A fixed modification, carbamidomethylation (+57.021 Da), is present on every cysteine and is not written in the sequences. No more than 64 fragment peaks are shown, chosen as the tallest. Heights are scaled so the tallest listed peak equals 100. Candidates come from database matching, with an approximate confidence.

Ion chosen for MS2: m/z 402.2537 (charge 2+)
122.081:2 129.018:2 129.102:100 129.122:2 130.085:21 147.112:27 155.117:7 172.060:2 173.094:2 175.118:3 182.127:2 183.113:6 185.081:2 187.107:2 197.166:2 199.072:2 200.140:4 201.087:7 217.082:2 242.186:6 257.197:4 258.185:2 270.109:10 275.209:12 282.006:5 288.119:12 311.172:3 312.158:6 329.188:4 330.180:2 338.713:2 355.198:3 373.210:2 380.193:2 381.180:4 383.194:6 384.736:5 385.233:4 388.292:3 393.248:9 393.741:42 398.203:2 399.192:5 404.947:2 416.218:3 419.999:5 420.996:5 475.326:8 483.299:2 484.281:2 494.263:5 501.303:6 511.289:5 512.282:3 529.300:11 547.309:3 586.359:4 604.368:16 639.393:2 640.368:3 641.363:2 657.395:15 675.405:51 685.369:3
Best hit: KAESLKK (99%)
Mass error: +2.0 ppm | Cleavages seen: 6 of 6 | Taxon: Homo sapiens | Observed mass: 802.493 Da | Residues the ladder does not order: none
Identified fragments:
  129.10 y1-H2O
  130.09 y1-NH3
  147.11 y1
  173.09 internal AE-CO
  182.13 b2-H2O
  183.11 b2-NH3
  199.07 internal ES-H2O
  200.14 b2
  201.09 internal AE
  217.08 internal ES
  242.19 internal LK
  257.20 y2-H2O
  258.19 y2-NH3
  270.11 internal AES-H2O
  275.21 y2
  288.12 internal AES
  311.17 b3-H2O
  312.16 b3-NH3
  329.19 b3
  388.29 y3
  393.25 prec-H2O(2+)
  393.74 prec-NH3(2+)
  398.20 b4-H2O
  399.19 b4-NH3
  416.22 b4
  475.33 y4
  501.30 a5
  511.29 b5-H2O
  529.30 b5
  586.36 y5-H2O
  604.37 y5
  640.37 b6-NH3
  657.40 b6
  675.41 y6

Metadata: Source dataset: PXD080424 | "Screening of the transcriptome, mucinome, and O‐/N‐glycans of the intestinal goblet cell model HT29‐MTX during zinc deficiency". Origin (species): Homo sapiens. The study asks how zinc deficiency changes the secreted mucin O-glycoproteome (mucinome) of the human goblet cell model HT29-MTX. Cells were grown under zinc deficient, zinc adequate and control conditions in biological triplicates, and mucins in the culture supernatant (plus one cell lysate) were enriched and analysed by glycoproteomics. Peptides were generated by digestion with trypsin. Data were collected with HCD fragmentation on Orbitrap Eclipse.